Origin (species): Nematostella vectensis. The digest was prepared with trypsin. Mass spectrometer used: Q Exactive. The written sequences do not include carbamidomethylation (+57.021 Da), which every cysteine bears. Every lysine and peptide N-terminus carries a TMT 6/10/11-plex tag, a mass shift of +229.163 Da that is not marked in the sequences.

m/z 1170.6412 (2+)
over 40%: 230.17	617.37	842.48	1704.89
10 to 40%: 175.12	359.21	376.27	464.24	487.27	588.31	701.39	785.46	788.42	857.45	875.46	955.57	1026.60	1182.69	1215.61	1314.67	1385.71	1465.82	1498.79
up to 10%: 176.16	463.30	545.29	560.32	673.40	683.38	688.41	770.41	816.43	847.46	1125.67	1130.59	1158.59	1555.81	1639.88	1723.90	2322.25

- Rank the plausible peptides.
  EQTISSPWGVALGPAPGSK
Estimated probability: 0.99
Not ruled out: none

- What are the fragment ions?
  230.17  whole tag
359.21  b1
376.27  y1
463.30  y2
487.27  b2
560.32  a3
588.31  b3
617.37  y4
673.40  a4
683.38  b4-H2O
688.41  y5
701.39  b4
770.41  b5-H2O
785.46  y6
788.42  b5
842.48  y7
847.46  a6
857.45  b6-H2O
875.46  b6
955.57  y8
1026.60  y9
1125.67  y10
1130.59  a8
1158.59  b8
1182.69  y11
1215.61  b9
1314.67  b10
1385.71  b11
1465.82  y13
1498.79  b12
1555.81  b13
1639.88  y15
1723.90  b15